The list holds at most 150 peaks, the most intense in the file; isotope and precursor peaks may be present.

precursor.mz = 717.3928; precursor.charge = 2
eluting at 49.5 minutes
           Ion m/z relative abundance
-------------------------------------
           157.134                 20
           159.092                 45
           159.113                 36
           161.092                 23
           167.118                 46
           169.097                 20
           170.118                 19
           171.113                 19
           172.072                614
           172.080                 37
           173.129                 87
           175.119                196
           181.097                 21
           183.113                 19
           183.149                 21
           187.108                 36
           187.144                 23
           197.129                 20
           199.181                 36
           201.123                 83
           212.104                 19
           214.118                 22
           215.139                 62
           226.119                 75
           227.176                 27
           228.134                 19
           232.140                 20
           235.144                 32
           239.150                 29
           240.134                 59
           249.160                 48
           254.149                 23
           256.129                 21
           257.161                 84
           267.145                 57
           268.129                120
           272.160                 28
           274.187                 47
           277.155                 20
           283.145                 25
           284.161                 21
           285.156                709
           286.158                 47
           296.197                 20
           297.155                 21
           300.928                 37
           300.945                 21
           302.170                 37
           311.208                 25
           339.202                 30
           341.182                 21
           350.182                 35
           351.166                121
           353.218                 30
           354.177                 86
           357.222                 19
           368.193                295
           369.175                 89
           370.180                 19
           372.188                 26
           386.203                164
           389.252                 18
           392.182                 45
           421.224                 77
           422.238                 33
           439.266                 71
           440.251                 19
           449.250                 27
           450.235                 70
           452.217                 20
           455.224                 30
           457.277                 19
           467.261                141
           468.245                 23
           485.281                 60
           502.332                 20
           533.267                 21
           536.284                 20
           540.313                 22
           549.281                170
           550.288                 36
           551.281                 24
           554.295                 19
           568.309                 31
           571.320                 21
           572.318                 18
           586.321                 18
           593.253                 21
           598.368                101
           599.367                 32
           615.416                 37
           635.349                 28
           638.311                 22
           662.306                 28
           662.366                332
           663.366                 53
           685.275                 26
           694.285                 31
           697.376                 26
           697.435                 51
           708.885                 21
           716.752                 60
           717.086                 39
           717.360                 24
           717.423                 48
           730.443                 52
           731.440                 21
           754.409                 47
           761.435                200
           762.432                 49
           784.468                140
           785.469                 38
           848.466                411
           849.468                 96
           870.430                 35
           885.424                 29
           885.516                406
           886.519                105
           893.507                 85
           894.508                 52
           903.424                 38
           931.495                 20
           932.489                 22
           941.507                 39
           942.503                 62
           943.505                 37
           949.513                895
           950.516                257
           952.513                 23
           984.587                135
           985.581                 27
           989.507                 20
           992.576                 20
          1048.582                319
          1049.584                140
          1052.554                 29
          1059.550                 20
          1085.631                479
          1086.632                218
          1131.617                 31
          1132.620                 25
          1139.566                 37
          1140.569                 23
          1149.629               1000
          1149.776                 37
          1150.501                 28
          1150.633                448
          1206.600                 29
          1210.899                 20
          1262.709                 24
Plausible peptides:
1. NGITVTSVLQM[Oxidation]VR 99%
Elemental formula: C60H108N18O20S
Explained intensity: 77%
Cleavages seen: 11 of 12
Neutral mass: 1432.771 Da
Residues whose order the peaks leave open: N1-G2
Peak assignments:
175.12  y1
274.19  y2
421.22  y3
549.28  y4
662.37  y5
761.44  y6
848.47  y7
949.51  y8
1048.58  y9
1149.63  y10
1262.71  y11
172.07  b2
285.16  b3
386.20  b4
586.32  b6
357.22  y3-CH4SO
485.28  y4-CH4SO
598.37  y5-CH4SO
697.44  y6-CH4SO
784.47  y7-CH4SO
885.52  y8-CH4SO
931.50  y8-H2O
932.49  y8-NH3
984.59  y9-CH4SO
1085.63  y10-CH4SO
1131.62  y10-H2O
267.15  b3-H2O
268.13  b3-NH3
368.19  b4-H2O
369.18  b4-NH3
467.26  b5-H2O
468.25  b5-NH3
568.31  b6-H2O
754.41  b8-H2O
257.16  a3
708.89  precursor-NH3++
159.11  internal SV-CO
169.10  internal SV-H2O
171.11  internal GI
173.13  internal TV-CO
183.11  internal TV-H2O
187.11  internal SV
187.14  internal IT-CO
197.13  internal IT-H2O
201.12  internal TV
215.14  internal IT
254.15  internal GIT-H2O
272.16  internal GIT
284.16  internal TVT-H2O
302.17  internal TVT
286.16  b3 M+1
370.18  b4-NH3 M+1
550.29  y4 M+1
599.37  y5-CH4SO M+1
663.37  y5 M+1
762.43  y6 M+1
785.47  y7-CH4SO M+1
849.47  y7 M+1
886.52  y8-CH4SO M+1
950.52  y8 M+1
1049.58  y9 M+1
1086.63  y10-CH4SO M+1
1132.62  y10-H2O M+1
1150.63  y10 M+1

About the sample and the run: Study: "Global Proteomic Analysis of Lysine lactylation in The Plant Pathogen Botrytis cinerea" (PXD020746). Sample details: organism: Botrytis cinerea; strain: B05.10; material: mycelium; genotype: wild type; medium: YEPD; extract: anti-lactyllysine enriched tryptic peptides. Protease for the digest: trypsin. Data were collected with HCD fragmentation on Q Exactive HF.